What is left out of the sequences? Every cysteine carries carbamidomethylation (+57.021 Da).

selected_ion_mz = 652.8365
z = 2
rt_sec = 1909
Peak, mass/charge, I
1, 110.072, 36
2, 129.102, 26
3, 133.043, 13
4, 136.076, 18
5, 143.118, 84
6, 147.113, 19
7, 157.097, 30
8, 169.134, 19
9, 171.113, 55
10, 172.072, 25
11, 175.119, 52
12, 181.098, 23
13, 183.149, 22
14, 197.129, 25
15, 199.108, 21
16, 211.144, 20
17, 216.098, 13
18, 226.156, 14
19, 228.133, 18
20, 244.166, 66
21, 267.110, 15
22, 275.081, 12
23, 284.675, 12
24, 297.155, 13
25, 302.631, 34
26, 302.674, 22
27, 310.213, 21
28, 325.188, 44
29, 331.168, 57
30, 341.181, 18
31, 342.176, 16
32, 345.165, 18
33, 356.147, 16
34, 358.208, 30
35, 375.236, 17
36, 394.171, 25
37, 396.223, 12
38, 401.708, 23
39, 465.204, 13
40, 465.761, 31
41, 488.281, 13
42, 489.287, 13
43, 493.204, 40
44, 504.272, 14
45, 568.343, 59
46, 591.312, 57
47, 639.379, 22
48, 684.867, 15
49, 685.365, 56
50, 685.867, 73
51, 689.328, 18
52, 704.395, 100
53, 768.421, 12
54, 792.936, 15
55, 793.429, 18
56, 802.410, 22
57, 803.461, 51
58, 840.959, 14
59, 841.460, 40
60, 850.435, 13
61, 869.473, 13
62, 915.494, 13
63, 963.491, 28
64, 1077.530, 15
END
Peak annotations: 175.119 [y1], 375.236 [y3], 504.272 [y4], 591.312 [y5], 704.395 [y6], 803.461 [y7], 963.491 [y8], 1077.530 [y9], 157.097 [b2], 228.133 [b3], 342.176 [b4], 358.208 [y3-NH3], 129.102 [a2], 133.043 [C(cam) immonium]
Call: VGANCVLSELSR, probability 99%
PTMs: only the fixed ones
Cleavages seen: 9 of 11
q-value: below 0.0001
Protein match: DnaJ subfamily C 1 (EmuJ_000683700, A0A068YAK1)
Protein's organism: Echinococcus multilocularis
Neutral mass: 1303.658 Da
Order not shown by the fragments: V1-G2, L10-S11
Likely interfering peptide: VAPEEHPVLLTEAPLNPK (3+), giving 147.113 [y1], 171.113 [b2], 244.166 [y2], 568.343 [y5], 639.379 [y6], 768.421 [y7], 869.473 [y8]

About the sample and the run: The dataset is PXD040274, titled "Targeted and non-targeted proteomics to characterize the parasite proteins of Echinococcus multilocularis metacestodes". In terms of species, the sample is from Echinococcus multilocularis. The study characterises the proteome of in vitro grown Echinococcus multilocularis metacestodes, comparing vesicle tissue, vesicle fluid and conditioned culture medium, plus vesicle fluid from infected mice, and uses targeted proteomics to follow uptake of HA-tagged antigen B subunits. Conditions of this sample: material: metacestode vesicle tissue; method: nanoLC C18, Q Exactive, data-dependent label-free. Digest: trypsin. Fragmentation mode: HCD.